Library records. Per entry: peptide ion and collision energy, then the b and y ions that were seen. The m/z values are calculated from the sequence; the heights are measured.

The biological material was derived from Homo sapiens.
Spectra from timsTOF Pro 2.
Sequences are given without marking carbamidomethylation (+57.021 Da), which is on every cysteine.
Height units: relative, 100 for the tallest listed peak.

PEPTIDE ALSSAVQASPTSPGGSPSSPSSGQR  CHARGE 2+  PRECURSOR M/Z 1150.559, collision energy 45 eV
529.30 ... 100 "b6"
631.32 ... 72 "y6"
718.35 ... 77 "y7"
728.39 ... 74 "b8"
815.43 ... 48 "b9"
902.43 ... 65 "y9"
989.46 ... 76 "y10"
1100.56 ... 56 "b12"

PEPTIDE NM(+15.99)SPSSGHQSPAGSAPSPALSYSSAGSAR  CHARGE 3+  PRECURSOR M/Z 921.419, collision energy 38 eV
262.09 ... 65 "b2"
333.19 ... 56 "y3"
349.12 ... 70 "b3"
583.79 ... 80 "y12++"
635.31 ... 21 "y7"
675.84 ... 59 "y14++"
706.80 ... 100 "b15++"
711.35 ... 46 "y15++"
755.32 ... 51 "b16++"
798.37 ... 30 "y8"
798.84 ... 70 "b17++"
885.41 ... 43 "y9"
939.43 ... 73 "b20++"
982.94 ... 77 "b21++"
1064.47 ... 27 "b22++"
1069.53 ... 42 "y11"
1166.58 ... 30 "y12"
1207.57 ... 72 "y26++"
1350.66 ... 41 "y14"
1412.59 ... 48 "b15"
1596.67 ... 51 "b17"

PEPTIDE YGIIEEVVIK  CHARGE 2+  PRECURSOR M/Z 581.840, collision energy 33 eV
260.20 ... 81 "y2"
334.18 ... 62 "b3"
359.27 ... 41 "y3"
458.33 ... 77 "y4"
705.35 ... 35 "b6"
716.42 ... 46 "y6"
829.50 ... 31 "y7"
903.48 ... 49 "b8"
999.61 ... 100 "y9"

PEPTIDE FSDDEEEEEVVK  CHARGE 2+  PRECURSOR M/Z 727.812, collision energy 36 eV
235.11 ... 59 "b2"
350.13 ... 99 "b3"
465.16 ... 64 "b4"
474.29 ... 99 "y4"
594.20 ... 41 "b5"
603.33 ... 66 "y5"
723.25 ... 78 "b6"
732.38 ... 47 "y6"
861.42 ... 98 "y7"
990.46 ... 58 "y8"
1105.49 ... 100 "y9"
1110.37 ... 33 "b9"
1220.52 ... 46 "y10"
1307.55 ... 34 "y11"

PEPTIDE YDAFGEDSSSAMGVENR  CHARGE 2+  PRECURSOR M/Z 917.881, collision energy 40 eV
279.10 ... 44 "b2"
289.16 ... 60 "y2"
350.13 ... 99 "b3"
418.20 ... 81 "y3"
497.20 ... 30 "b4"
517.27 ... 33 "y4"
554.22 ... 29 "b5"
574.29 ... 70 "y5"
683.27 ... 59 "b6"
705.33 ... 100 "y6"
776.37 ... 33 "y7"
798.29 ... 32 "b7"
863.40 ... 26 "y8"
885.33 ... 3 "b8"
950.44 ... 18 "y9"
972.36 ... 11 "b9"
1037.47 ... 57 "y10"
1059.39 ... 39 "b10"
1130.43 ... 39 "b11"
1152.49 ... 24 "y11"
1261.47 ... 24 "b12"
1281.54 ... 26 "y12"
1338.56 ... 30 "y13"

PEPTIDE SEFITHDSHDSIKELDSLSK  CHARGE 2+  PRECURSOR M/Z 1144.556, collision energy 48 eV
217.08 ... 100 "b2"
434.26 ... 71 "y4"
549.29 ... 77 "y5"
919.51 ... 57 "y8"
1119.63 ... 21 "y10"
1369.60 ... 8 "b12"
1371.71 ... 68 "y12"

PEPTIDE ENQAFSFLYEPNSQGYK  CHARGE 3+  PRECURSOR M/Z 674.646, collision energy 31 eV
372.15 ... 84 "b3"
397.20 ... 50 "y7++"
461.72 ... 71 "y8++"
543.25 ... 79 "y9++"
582.29 ... 54 "y5"
599.79 ... 57 "y10++"
677.29 ... 67 "b6"
696.33 ... 29 "y6"
793.38 ... 100 "y7"
824.36 ... 39 "b7"
922.43 ... 30 "y8"
937.44 ... 39 "b8"
1085.49 ... 4 "y9"
1100.50 ... 39 "b9"
1229.55 ... 47 "b10"